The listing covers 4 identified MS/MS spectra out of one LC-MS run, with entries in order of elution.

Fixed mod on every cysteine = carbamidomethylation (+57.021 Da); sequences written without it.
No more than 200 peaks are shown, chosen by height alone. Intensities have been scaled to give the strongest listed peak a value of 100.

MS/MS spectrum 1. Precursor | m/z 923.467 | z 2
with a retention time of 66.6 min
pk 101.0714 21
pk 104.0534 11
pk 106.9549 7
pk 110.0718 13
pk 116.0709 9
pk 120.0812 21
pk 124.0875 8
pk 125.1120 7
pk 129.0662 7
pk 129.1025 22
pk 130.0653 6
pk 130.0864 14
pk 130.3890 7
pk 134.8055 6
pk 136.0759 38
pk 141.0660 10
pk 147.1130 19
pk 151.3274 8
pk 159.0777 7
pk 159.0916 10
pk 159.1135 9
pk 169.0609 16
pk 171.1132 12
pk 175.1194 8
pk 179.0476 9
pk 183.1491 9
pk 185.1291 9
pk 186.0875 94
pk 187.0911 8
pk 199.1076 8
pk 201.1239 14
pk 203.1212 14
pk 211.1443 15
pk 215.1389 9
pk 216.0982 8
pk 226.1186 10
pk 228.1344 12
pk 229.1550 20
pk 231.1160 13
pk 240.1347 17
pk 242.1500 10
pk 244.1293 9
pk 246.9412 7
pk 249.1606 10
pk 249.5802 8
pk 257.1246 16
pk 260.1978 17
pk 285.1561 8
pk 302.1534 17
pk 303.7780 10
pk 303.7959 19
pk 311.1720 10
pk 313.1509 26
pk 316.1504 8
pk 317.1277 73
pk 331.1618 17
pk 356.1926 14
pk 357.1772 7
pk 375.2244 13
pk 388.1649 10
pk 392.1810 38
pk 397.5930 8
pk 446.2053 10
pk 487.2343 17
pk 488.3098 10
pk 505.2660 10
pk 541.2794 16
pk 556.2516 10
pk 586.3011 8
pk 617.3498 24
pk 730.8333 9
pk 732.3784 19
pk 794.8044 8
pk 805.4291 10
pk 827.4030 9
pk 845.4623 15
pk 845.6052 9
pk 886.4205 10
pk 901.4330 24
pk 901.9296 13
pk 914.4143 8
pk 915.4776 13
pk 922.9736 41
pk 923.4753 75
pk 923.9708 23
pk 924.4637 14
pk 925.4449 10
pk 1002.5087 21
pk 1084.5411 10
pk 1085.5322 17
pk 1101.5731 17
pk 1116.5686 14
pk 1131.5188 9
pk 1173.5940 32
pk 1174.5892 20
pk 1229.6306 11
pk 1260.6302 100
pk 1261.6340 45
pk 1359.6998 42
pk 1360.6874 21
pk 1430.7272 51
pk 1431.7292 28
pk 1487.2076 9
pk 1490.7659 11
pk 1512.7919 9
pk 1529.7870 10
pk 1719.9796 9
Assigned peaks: y1 147.1130 | y2 260.1978 | y3 375.2244 | y4 488.3098 | y5 617.3498 | y6 732.3784 | y7 845.4623 | y10 1173.5940 | y11 1260.6302 | y12 1359.6998 | y13 1430.7272 | b2 186.0875 | b3 317.1277 | b5 487.2343 | b6 586.3011 | y1-H2O 129.1025 | y1-NH3 130.0864 | y9-NH3 1085.5322 | y14-NH3 1512.7919 | b2-NH3 169.0609 | int. SA-H2O 141.0660 | int. SA 159.0777 | int. VA 171.1132 | int. MV-CO 203.1212 | int. MV 231.1160 | int. MVA 302.1534 | imm Q 101.0714 | imm M 104.0534 | b2 13C 187.0911 | y10 13C 1174.5892 | y11 13C 1261.6340 | y13 13C 1431.7292
Top hit: GQMVAVSAQELDELDLK (confidence 99%)

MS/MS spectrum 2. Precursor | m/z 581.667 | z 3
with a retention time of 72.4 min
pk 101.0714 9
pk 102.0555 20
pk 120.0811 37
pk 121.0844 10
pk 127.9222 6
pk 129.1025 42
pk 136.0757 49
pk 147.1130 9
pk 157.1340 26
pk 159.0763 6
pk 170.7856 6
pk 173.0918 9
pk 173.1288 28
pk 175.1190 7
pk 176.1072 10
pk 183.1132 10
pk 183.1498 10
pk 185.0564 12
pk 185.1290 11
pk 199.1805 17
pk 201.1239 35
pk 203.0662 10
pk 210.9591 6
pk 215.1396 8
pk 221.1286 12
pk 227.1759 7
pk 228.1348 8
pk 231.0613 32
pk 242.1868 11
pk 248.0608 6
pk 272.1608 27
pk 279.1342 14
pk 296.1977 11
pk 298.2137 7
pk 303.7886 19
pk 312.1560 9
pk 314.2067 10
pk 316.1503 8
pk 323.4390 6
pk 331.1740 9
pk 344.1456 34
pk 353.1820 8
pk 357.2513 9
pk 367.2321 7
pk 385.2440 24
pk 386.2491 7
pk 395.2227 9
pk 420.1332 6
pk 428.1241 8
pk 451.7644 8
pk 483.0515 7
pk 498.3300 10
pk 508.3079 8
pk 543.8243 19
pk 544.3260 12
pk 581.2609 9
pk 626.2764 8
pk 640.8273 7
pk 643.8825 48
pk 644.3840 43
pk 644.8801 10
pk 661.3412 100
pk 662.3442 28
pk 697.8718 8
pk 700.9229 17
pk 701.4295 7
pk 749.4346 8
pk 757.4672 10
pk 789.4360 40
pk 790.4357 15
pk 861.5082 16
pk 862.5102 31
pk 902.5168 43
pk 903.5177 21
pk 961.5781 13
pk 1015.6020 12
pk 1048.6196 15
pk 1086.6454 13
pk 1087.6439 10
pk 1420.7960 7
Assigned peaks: y1 175.1190 | y5 661.3412 | y5++ 331.1740 | y6 789.4360 | y6++ 395.2227 | y7 902.5168 | y7++ 451.7644 | y8 1015.6020 | y8++ 508.3079 | y9 1086.6454 | y9++ 543.8243 | y11++ 643.8825 | b2 231.0613 | b3 344.1456 | a2 203.0662 | a3 316.1503 | int. SLA 272.1608 | int. LIS-H2O 296.1977 | int. LAI 298.2137 | int. LIS 314.2067 | int. ISLA 385.2440 | imm Q 101.0714 | imm F 120.0811 | imm F 13C 121.0844 | int. ISLA 13C 386.2491 | y9++ 13C 544.3260 | y11++ 13C 644.3840 | y11++ 13C2 644.8801 | y5 13C 662.3442 | y6 13C 790.4357 | y7 13C 903.5177 | y9 13C 1087.6439
Top hit: DDLISLAILKPQNFR (confidence 99%)

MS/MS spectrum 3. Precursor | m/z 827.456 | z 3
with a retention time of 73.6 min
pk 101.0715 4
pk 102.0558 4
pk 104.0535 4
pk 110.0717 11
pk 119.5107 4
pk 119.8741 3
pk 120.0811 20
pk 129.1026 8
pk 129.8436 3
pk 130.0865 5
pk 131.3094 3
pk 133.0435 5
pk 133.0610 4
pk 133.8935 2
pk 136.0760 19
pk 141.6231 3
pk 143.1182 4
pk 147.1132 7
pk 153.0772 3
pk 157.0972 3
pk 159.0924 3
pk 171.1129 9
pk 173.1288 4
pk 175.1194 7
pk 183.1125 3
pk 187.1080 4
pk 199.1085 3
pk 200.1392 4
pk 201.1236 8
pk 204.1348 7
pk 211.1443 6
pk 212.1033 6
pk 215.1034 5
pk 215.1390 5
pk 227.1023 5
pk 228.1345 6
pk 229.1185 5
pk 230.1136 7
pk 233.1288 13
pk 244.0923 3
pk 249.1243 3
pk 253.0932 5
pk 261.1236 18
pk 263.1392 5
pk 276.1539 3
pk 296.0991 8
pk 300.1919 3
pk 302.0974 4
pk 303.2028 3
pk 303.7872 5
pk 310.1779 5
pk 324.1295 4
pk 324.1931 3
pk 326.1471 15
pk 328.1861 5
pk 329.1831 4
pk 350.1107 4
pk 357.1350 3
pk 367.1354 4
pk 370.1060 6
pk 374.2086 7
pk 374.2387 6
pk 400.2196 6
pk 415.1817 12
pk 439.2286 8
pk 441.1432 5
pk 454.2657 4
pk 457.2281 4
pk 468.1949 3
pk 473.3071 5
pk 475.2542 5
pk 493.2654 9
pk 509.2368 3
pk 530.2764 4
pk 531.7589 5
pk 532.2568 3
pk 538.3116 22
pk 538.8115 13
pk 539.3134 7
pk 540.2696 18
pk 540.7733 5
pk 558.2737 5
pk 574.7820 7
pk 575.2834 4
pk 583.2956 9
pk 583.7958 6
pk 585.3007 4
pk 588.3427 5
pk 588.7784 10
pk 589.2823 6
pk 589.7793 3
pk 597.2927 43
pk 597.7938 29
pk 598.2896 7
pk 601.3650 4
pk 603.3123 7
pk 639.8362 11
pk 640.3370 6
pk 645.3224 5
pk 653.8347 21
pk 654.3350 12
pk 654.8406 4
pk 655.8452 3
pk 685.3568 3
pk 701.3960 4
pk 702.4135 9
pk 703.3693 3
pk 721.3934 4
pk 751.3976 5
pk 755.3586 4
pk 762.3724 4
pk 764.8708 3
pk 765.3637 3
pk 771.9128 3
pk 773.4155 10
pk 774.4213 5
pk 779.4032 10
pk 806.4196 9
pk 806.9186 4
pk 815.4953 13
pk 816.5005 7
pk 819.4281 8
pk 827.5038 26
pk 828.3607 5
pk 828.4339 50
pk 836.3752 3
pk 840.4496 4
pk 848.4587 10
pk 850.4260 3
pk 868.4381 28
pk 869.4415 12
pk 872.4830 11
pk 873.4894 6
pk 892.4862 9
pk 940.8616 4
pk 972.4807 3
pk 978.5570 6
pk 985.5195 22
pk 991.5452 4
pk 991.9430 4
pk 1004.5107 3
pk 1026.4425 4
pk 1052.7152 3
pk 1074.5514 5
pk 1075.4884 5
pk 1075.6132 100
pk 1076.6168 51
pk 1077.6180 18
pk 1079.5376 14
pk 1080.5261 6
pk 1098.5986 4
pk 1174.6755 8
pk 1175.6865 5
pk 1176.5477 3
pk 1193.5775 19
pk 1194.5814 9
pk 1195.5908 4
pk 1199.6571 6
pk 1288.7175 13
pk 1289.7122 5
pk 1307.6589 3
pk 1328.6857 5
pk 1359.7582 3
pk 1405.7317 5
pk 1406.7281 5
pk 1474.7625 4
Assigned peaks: y1 147.1132 | y2 204.1348 | y3 303.2028 | y4 374.2387 | y5 473.3071 | y6 601.3650 | y7 702.4135 | y8 815.4953 | y9 978.5570 | y10 1075.6132 | y10++ 538.3116 | y11 1174.6755 | b2 171.1129 | b4 415.1817 | b7 755.3586 | b8 868.4381 | b10 1079.5376 | b10++ 540.2696 | b11 1193.5775 | b11++ 597.2927 | b12++ 653.8347 | b13 1405.7317 | b13++ 703.3693 | b18++ 1004.5107 | y1-H2O 129.1026 | y1-NH3 130.0865 | y2-NH3 187.1080 | b8-H2O 850.4260 | b10-NH3++ 531.7589 | b11-NH3 1176.5477 | b11-NH3++ 588.7784 | b12-NH3++ 645.3224 | a2 143.1182 | a8 840.4496 | int. VG 157.0972 | int. NL-CO 200.1392 | int. DI-CO 201.1236 | int. IP 211.1443 | int. PN 212.1033 | int. IT 215.1390 | int. NL 228.1345 | int. DI 229.1185 | int. TQ 230.1136 | int. PY-CO 233.1288 | int. PY 261.1236 | int. GED 302.0974 | int. PNN 326.1471 | int. TQV 329.1831 | int. PYI 374.2086 | int. TQVA 400.2196 | int. IPNN 439.2286 | int. PKDI 454.2657 | int. PYIT 475.2542 | int. PYITQ 603.3123 | imm Q 101.0715 | imm E 102.0558 | imm Y 136.0760 | b10-NH3++ 13C 532.2568 | y10++ 13C 538.8115 | y10++ 13C2 539.3134 | b10++ 13C 540.7733 | b11-NH3++ 13C 589.2823 | b11-NH3++ 13C2 589.7793 | b11++ 13C 597.7938 | b12++ 13C 654.3350 | b12++ 13C2 654.8406 | y8 13C 816.5005 | b8 13C 869.4415 | y10 13C 1076.6168 | y10 13C2 1077.6180 | y11 13C 1175.6865 | b11 13C 1194.5814 | b11 13C2 1195.5908 | b13 13C 1406.7281
Top hit: IGEDPKDIPNNLVPYITQVAVGK (confidence 99%)

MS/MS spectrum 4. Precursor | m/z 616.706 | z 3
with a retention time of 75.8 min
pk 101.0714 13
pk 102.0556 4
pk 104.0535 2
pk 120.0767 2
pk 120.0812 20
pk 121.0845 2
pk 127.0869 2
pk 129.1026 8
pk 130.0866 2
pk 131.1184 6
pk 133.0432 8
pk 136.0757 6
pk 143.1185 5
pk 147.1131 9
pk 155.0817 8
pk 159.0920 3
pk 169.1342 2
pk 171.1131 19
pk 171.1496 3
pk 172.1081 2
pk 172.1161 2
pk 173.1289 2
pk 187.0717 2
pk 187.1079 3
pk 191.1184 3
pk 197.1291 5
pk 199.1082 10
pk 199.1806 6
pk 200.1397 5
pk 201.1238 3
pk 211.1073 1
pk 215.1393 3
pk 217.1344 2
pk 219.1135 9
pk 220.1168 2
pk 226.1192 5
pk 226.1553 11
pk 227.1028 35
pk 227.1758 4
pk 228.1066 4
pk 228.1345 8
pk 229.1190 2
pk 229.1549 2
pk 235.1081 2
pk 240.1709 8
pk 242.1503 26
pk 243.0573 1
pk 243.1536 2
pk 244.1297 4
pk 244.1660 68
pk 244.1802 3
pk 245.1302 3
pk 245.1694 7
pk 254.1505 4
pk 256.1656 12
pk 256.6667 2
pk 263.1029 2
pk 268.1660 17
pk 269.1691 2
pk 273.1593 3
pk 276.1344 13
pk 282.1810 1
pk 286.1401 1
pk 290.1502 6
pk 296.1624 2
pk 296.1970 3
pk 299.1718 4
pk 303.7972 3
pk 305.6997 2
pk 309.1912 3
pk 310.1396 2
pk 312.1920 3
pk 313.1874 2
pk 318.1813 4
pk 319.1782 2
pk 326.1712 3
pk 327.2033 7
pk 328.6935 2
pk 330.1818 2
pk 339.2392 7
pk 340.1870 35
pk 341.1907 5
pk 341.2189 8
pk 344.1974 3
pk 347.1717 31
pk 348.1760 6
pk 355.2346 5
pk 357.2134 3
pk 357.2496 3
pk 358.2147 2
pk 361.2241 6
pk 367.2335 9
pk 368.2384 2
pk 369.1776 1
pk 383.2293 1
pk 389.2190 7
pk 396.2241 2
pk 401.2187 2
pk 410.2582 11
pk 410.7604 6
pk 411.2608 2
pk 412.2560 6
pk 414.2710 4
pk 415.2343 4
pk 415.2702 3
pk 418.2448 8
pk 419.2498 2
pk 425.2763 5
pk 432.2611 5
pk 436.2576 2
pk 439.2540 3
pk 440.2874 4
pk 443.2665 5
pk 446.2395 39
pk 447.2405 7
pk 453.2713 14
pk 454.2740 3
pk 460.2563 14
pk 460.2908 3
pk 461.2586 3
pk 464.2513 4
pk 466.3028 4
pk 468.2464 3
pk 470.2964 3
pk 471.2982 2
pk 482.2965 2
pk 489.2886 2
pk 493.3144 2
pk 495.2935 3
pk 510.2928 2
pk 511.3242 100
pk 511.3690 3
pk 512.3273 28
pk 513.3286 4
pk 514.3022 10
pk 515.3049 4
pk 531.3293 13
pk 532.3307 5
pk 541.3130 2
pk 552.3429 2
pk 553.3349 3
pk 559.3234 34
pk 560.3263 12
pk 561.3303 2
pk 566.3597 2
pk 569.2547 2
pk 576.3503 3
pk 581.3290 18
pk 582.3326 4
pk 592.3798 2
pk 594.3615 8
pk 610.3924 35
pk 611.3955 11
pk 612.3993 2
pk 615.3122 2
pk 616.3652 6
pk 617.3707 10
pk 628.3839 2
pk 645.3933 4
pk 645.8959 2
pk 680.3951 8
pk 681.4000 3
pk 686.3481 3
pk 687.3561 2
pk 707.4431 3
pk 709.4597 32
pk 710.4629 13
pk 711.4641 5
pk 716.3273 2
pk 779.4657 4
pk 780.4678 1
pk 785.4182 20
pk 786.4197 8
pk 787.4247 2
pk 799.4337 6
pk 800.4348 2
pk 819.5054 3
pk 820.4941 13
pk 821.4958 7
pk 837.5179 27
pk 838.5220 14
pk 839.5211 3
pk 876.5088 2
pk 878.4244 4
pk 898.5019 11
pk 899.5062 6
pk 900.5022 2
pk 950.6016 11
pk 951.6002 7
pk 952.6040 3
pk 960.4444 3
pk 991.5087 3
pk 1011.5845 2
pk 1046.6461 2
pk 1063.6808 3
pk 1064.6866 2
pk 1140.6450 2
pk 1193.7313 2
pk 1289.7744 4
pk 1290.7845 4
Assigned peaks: y1 147.1131 | y2 244.1660 | y3 357.2496 | y4 414.2710 | y5 511.3242 | y5++ 256.1656 | y6 610.3924 | y6++ 305.6997 | y7 709.4597 | y7++ 355.2346 | y8 837.5179 | y9 950.6016 | y10 1063.6808 | y12 1289.7744 | y12++ 645.3933 | b2 171.1131 | b3 242.1503 | b4 389.2190 | b5 460.2563 | b6 559.3234 | b8 785.4182 | b9 898.5019 | b10 1011.5845 | y1-H2O 129.1026 | y1-NH3 130.0866 | y2-H2O 226.1553 | y3-H2O 339.2392 | y8-NH3 820.4941 | b6-H2O 541.3130 | a2 143.1185 | a4 361.2241 | a5 432.2611 | a6 531.3293 | int. PG-CO 127.0869 | int. PG 155.0817 | int. VP-CO 169.1342 | int. AF-CO 191.1184 | int. VP 197.1291 | int. PE-CO 199.1082 | int. II-CO 199.1806 | int. QV-CO 200.1397 | int. AF 219.1135 | int. PE 227.1028 | int. II 227.1758 | int. QV 228.1345 | int. VPG 254.1505 | int. AVP 268.1660 | int. GAF 276.1344 | int. AFA 290.1502 | int. VVP 296.1970 | int. FAV 318.1813 | int. VPE 326.1712 | int. QVV 327.2033 | int. PEI 340.1870 | int. IQV 341.2189 | int. GAFA 347.1717 | int. VPGL 367.2335 | int. FAVP 415.2343 | int. VPEI 439.2540 | int. IQVV 440.2874 | int. PEII 453.2713 | int. PEIIQ 581.3290 | int. PEIIQV 680.3951 | imm Q 101.0714 | imm E 102.0556 | imm F 120.0812 | imm F 13C 121.0845 | b2 13C 172.1161 | int. AF 13C 220.1168 | int. PE 13C 228.1066 | b3 13C 243.1536 | y2 13C 245.1694 | y5++ 13C 256.6667 | int. AVP 13C 269.1691 | int. PEI 13C 341.1907 | int. GAFA 13C 348.1760 | int. VPGL 13C 368.2384 | int. PEII 13C 454.2740 | b5 13C 461.2586 | y5 13C 512.3273 | y5 13C2 513.3286 | a6 13C 532.3307 | b6 13C 560.3263 | b6 13C2 561.3303 | int. PEIIQ 13C 582.3326 | y6 13C 611.3955 | y6 13C2 612.3993 | y12++ 13C 645.8959 | int. PEIIQV 13C 681.4000 | y7 13C 710.4629 | y7 13C2 711.4641 | b8 13C 786.4197 | b8 13C2 787.4247 | y8-NH3 13C 821.4958 | y8 13C 838.5220 | y8 13C2 839.5211 | b9 13C 899.5062 | b9 13C2 900.5022 | y9 13C 951.6002 | y9 13C2 952.6040 | y10 13C 1064.6866 | y12 13C 1290.7845
Top hit: IGAFAVPEIIQVVPGLPK (confidence 99%)

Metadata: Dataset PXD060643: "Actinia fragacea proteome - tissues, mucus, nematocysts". The analysed material came from Actinia fragacea. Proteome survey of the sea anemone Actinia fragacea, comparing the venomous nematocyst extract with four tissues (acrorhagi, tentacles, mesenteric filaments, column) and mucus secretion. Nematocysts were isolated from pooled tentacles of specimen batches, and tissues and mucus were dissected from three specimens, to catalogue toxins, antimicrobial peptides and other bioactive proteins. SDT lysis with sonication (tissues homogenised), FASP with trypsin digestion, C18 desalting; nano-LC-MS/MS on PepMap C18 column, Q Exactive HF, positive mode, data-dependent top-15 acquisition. Recorded for this sample: extract: SDT buffer protein extract, trypsin digest. Proteolysis was carried out with trypsin. MS instrument: Q Exactive HF | fragmentation: HCD.